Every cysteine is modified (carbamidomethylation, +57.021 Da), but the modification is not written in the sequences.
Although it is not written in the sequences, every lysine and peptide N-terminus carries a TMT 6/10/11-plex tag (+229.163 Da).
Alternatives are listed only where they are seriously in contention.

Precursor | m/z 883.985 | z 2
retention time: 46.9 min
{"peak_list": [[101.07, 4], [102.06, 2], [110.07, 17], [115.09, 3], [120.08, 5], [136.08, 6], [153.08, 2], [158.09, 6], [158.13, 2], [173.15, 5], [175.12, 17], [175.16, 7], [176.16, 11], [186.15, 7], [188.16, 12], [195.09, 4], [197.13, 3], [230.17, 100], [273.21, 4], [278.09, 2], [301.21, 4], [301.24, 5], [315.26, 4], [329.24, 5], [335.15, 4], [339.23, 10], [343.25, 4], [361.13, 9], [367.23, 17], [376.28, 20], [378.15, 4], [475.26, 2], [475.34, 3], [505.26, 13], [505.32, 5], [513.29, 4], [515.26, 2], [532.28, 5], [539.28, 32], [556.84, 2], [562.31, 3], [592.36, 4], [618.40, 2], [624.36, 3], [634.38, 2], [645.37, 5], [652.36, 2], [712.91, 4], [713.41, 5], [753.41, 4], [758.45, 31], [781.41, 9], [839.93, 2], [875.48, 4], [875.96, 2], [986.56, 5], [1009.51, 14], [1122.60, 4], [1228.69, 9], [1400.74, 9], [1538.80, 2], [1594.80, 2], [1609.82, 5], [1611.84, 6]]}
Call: HGDLELDILGAQTR, 99%
Chemical formula: C73[13C]4H128N21[15N]O25
Theoretical neutral mass: 1765.9526 Da
Bond coverage: 9 of 13
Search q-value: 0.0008
Protein match: Chondroitin sulfate proteoglycan 4 (Cspg4, Q8VHY0)
Location: 479-492
Observed mass: 1765.955 Da
Order taken from the database: G2-D3, L6-D7, A11-T13
Fragment assignments: 175.12 [y1], 475.26 [y4], 532.28 [y5], 645.37 [y6], 758.45 [y7], 986.56 [y9], 1228.69 [y11], 1400.74 [y13], 367.23 [b1], 539.28 [b3], 652.36 [b4], 781.41 [b5], 1009.51 [b7], 505.26 [b7^2], 1122.60 [b8], 158.09 [y1-NH3], 515.26 [y5-NH3], 339.23 [a1], 624.36 [a4], 753.41 [a5], 875.48 [prec-NH3^2], 101.07 [immonium Q], 102.06 [immonium E], 110.07 [immonium H], 230.17 [cleaved tag]

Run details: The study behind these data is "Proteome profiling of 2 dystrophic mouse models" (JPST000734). Source species: Mus musculus. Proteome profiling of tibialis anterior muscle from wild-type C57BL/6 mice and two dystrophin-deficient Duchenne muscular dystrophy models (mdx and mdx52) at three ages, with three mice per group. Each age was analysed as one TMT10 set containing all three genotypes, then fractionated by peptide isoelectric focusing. Conditions of this sample: strain: C57BL/6 background; material: tibialis anterior muscle; health: mixed: healthy and Duchenne muscular dystrophy models; time: 16 weeks of age; multiplexed genotypes: wild type, mdx, mdx52 (3 mice each); fraction: IEF fraction 50. The protease used was trypsin. Which instrument and fragmentation? Q Exactive and HCD.